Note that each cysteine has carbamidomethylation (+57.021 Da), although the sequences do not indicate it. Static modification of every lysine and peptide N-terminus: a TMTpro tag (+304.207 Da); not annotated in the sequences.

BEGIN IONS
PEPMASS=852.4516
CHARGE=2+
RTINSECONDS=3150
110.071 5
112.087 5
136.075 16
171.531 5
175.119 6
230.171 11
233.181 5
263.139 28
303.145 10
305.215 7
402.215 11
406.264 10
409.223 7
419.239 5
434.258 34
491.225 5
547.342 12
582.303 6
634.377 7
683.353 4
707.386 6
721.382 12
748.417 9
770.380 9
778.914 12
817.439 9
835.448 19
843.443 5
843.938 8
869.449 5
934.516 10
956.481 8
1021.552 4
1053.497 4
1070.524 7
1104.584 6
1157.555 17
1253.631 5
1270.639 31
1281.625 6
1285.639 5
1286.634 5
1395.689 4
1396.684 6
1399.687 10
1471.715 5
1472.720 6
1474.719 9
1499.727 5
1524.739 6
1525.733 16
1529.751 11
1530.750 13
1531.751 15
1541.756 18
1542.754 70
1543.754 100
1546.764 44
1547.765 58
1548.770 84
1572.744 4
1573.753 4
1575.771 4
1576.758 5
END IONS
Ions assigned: 263.139 (y2), 419.239 (y3), 582.303 (y4), 683.353 (y5), 770.380 (y6), 869.449 (y7), 956.481 (y8), 1070.524 (y9), 1157.555 (y10), 1270.639 (y11), 434.258 (b1), 547.342 (b2), 634.377 (b3), 748.417 (b4), 835.448 (b5), 934.516 (b6), 1021.552 (b7), 721.382 (b10^2), 402.215 (y3-NH3), 1053.497 (y9-NH3), 817.439 (b5-H2O), 1104.584 (b8-H2O), 406.264 (a1), 843.443 (parent-H2O^2), 843.938 (parent-NH3^2), 112.087 (imm. R-NH3), 136.075 (imm. Y), 305.215 (intact tag)
Matches:
1. ELSNSVSTYRPF - very high, 99%
Formula: C70[13C]7H119N17[15N]2O24; Calculated monoisotopic mass: 1702.8851 Da; Matched intensity: 34%; Organism: Homo sapiens; Neutral mass: 1702.889 Da

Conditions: The sample was sourced from Homo sapiens. Sample conditions: material: cells. Digestion: trypsin. The method of fragmentation was HCD.